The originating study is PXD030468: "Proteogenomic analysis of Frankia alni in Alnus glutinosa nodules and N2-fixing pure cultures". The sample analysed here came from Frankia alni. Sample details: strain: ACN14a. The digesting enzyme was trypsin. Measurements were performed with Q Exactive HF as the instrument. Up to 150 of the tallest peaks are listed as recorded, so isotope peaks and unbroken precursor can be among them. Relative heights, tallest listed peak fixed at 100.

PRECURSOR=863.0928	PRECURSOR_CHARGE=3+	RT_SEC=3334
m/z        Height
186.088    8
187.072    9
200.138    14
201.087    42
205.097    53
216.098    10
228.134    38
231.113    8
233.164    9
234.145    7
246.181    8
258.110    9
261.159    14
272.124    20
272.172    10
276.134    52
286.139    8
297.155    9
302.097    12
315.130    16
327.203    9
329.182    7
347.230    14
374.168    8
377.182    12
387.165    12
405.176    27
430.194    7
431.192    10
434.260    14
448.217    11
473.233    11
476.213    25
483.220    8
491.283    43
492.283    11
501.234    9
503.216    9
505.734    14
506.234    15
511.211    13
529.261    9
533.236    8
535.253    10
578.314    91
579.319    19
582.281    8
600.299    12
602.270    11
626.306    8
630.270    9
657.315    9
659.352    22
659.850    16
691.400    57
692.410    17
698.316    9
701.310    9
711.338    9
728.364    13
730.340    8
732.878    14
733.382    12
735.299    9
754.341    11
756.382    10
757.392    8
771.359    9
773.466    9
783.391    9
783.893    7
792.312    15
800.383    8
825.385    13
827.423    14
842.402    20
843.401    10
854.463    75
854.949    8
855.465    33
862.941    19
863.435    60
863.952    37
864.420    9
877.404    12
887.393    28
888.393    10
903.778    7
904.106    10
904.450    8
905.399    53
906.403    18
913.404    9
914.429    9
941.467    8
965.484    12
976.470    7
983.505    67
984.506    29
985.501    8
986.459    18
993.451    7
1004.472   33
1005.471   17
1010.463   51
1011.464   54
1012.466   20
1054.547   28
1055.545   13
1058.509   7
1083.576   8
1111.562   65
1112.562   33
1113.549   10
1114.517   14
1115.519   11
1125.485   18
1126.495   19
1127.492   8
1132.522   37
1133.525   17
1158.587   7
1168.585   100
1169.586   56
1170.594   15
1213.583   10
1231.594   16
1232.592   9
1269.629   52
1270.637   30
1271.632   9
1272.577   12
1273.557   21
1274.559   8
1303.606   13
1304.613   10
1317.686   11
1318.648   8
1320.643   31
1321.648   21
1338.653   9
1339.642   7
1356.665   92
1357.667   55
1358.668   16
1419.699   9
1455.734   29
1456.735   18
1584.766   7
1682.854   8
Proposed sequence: GFAEAGSDGIVQVSTGGAEYLSGSTVK (99%)
Modified residues: none; Elemental formula: C111H175N29O42; Explained intensity: 64%; Cleavages seen: 23 of 26; Precursor neutral mass: 2586.257 Da
Fragment annotation: 186.09 = int GGA, 200.14 = int VQ-CO, 201.09 = int AE, 205.10 = b2, 216.10 = int AGS, 228.13 = int VQ, 246.18 = y2, 258.11 = int EAG, 272.12 = int AEA, 276.13 = b3, 286.14 = int DGI, 315.13 = int GGAE, 327.20 = int VQV, 347.23 = y3, 377.18 = a4, 387.17 = b4-H2O, 405.18 = b4, 434.26 = y4, 448.22 = a5, 476.21 = b5, 491.28 = y5, 492.28 = y5 isotope, 533.24 = b6, 578.31 = y6, 579.32 = y6 isotope, 626.31 = y13-H2O 2+, 691.40 = y7, 728.36 = y15 2+, 735.30 = b8, 783.39 = y16-H2O 2+, 783.89 = y16-H2O 2+ isotope, 792.31 = b9, 854.46 = y8, 855.47 = y8 isotope, 877.40 = a10, 887.39 = b10-H2O, 888.39 = b10-H2O isotope, 905.40 = b10, 906.40 = b10 isotope, 965.48 = y9-H2O, 976.47 = a11, 983.51 = y9, 984.51 = y9 isotope, 985.50 = y9 2nd isotope, 986.46 = b11-H2O, 1004.47 = b11, 1005.47 = b11 isotope, 1054.55 = y10, 1055.55 = y10 isotope, 1111.56 = y11, 1112.56 = y11 isotope, 1114.52 = b12-H2O, 1115.52 = b12-H2O isotope, 1132.52 = b12, 1133.53 = b12 isotope, 1168.59 = y12, 1169.59 = y12 isotope, 1170.59 = y12 2nd isotope, 1213.58 = b13-H2O, 1231.59 = b13, 1232.59 = b13 isotope, 1269.63 = y13, 1270.64 = y13 isotope, 1271.63 = y13 2nd isotope, 1338.65 = y14-H2O, 1356.67 = y14, 1357.67 = y14 isotope, 1358.67 = y14 2nd isotope, 1455.73 = y15, 1456.74 = y15 isotope, 1682.85 = y17
Probable second peptide in the scan: QANEASGLAVDGEAFDPSQYGMEAK (3+, m/z 862.39): 535.25 = y5, 698.32 = y6, 771.36 = b8, 842.40 = b9, 913.40 = y8, 941.47 = b10, 1010.46 = y9, 1125.49 = y10